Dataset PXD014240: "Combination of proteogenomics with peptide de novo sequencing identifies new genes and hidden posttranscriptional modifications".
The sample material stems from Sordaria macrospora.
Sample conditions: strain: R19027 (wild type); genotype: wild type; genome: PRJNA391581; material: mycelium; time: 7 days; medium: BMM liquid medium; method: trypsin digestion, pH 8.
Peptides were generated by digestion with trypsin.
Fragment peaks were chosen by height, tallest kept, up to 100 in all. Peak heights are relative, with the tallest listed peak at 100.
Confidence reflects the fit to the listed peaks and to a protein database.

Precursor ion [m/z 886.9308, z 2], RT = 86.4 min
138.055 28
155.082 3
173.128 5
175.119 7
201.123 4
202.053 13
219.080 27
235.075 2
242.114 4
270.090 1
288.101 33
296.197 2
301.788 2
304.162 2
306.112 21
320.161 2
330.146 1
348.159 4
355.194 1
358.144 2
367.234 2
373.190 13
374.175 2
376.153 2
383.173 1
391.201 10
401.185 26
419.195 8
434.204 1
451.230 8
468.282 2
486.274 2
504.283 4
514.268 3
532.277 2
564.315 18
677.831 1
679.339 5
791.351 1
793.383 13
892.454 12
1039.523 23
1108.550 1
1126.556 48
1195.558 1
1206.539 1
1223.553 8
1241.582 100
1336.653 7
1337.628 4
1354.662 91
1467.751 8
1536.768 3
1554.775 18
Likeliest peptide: AM(+15.99)SILN(+0.98)SFVNDIFER (high, 99%)
PTMs: oxidation on M2 and deamidation on N6
Matched intensity: 88%
Backbone bonds with an ion: 13 of 14
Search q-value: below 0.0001
Assigned peaks: 175.119 y1 | 304.162 y2 | 451.230 y3 | 564.315 y4 | 679.339 y5 | 793.383 y6 | 892.454 y7 | 1039.523 y8 | 1126.556 y9 | 1241.582 y10 | 1354.662 y11 | 677.831 y11++ | 1467.751 y12 | 1554.775 y13 | 219.080 b2 | 306.112 b3 | 419.195 b4 | 532.277 b5 | 434.204 y3-NH3 | 1108.550 y9-H2O | 1223.553 y10-H2O | 1336.653 y11-H2O | 1337.628 y11-NH3 | 1536.768 y13-H2O | 155.082 b2-CH4SO | 242.114 b3-CH4SO | 288.101 b3-H2O | 401.185 b4-H2O | 468.282 b5-CH4SO | 514.268 b5-H2O | 391.201 a4 | 504.283 a5 | 173.128 internal-SI-CO | 201.123 internal-SI | 235.075 internal-M(+15.99)S | 330.146 internal-M(+15.99)SI-H2O | 348.159 internal-M(+15.99)SI